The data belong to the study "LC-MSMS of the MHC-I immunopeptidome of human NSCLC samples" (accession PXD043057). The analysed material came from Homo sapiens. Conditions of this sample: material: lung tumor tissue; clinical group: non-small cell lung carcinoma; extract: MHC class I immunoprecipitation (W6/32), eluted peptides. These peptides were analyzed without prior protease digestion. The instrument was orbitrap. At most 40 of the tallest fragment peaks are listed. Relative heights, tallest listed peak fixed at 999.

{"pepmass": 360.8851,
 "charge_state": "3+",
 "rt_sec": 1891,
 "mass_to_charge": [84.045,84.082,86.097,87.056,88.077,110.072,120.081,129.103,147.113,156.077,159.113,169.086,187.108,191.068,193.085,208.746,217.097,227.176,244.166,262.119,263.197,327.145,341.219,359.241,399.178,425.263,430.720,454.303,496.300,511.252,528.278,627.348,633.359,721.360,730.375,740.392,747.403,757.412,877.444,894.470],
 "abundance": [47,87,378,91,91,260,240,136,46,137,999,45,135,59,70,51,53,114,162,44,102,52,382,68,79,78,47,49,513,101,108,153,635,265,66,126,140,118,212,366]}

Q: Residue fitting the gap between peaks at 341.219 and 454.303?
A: The gap equals 113.084 and corresponds to leucine or isoleucine (L/I), which has a residue mass of 113.084.

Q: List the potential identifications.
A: KVGENVLPPK (confident, 99%)

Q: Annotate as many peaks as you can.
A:
84.045,immonium E-18
84.082,immonium K-17
86.097,immonium L/I
87.056,immonium N
129.103,y1-18
147.113,y1
244.166,y2
341.219,y3
454.303,y4
511.252,b5-17
528.278,b5
627.348,b6
Probable co-eluting peptide: SVFNHAIRH (3+, m/z 360.86): y1 156.077, b2 187.108, y3 425.263, y4 496.300, y5 633.359, y6 747.403, y7 894.470